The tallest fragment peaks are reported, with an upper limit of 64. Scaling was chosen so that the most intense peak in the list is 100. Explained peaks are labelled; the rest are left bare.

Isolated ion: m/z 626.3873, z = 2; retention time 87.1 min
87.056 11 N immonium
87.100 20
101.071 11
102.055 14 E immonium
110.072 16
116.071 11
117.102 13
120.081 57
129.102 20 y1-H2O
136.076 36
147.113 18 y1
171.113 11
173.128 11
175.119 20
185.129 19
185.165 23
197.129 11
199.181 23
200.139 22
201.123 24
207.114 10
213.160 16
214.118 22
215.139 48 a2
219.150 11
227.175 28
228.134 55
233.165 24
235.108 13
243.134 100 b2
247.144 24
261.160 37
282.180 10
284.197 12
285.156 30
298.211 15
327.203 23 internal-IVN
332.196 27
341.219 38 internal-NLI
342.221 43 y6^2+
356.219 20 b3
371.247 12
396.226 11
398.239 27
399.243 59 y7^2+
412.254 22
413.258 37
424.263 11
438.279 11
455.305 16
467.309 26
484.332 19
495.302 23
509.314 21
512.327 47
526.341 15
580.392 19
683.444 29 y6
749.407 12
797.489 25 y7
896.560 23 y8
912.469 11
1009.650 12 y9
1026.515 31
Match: IEIVNPVNLIK (confidence 0.99)
Mods: none; Formula: C58H102N14O16; Monoisotopic mass: 1250.7598 Da; Precursor mass error: +0.2 ppm; Share of listed intensity explained: 32%; Bond coverage: 5 of 10; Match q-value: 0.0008; Source protein: 60S acidic ribosomal protein P0 (GL50803_0017054, A8BNT0); Species: Giardia intestinalis; Measured neutral mass: 1250.760 Da

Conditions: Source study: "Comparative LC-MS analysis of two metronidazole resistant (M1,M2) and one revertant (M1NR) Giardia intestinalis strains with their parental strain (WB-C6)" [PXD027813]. Origin (species): Giardia lamblia ATCC 50803. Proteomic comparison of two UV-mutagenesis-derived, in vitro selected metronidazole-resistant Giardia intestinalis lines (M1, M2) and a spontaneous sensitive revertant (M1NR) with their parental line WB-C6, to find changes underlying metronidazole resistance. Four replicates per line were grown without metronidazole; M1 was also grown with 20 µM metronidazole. Conditions of this sample: material: trophozoite cells; medium: TYI-S-33; strain: WB-C6; genotype: parental, metronidazole sensitive. The protein sample was treated with trypsin for digestion. Recorded with HCD fragmentation (instrument: Q Exactive Plus).